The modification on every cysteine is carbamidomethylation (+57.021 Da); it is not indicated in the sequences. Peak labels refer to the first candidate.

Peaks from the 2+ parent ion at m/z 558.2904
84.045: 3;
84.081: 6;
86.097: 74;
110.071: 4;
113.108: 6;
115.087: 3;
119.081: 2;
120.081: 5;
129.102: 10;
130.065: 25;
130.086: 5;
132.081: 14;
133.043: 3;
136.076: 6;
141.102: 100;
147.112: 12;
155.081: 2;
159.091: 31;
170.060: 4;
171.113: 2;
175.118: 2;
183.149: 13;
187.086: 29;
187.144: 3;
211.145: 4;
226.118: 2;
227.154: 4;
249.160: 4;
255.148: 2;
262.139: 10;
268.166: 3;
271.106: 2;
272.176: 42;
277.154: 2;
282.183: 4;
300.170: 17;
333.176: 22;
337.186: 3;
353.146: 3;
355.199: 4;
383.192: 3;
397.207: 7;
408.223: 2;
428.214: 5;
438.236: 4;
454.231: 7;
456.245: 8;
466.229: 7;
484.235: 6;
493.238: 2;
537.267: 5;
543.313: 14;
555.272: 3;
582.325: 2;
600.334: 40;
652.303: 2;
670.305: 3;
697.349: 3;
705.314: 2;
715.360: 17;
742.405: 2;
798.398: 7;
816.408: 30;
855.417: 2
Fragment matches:
147.112 y1 +K
262.139 y2 +D
333.176 y3 +A
543.313 y5 +PI
600.334 y6 +G
715.360 y7 +N(deam)
816.408 y8 +T
300.170 b2 +LW
129.102 y1-H2O
130.086 y1-NH3
582.325 y6-H2O
697.349 y7-H2O
798.398 y8-H2O
493.238 y9-NH3(2+)
652.303 b6-H2O
272.176 a2
155.081 internal GP
183.149 internal PI-CO
211.145 internal PI
268.166 internal GPI
282.183 internal PIA
383.192 internal N(deam)GPI
397.207 internal PIAD
84.081 imm(K-NH3)
86.097 imm(L/I)
159.091 imm(W)
Proposed peptides:
1. LWTN(deam)GPIADK | confident
Mods: deamidation on N4
Elemental formula: C51H78N12O16
Matched intensity: 57%
Neutral mass: 1114.566 Da
Stretches of unproven order: L1-W2, P6-I7

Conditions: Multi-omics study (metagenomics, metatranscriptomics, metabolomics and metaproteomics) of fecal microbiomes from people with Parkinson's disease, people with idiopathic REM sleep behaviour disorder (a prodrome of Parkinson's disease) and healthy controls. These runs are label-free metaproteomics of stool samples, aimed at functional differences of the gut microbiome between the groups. Sample details: organism: human gut metagenome; material: feces. Protease used: trypsin. Instrument of acquisition: Q Exactive HF.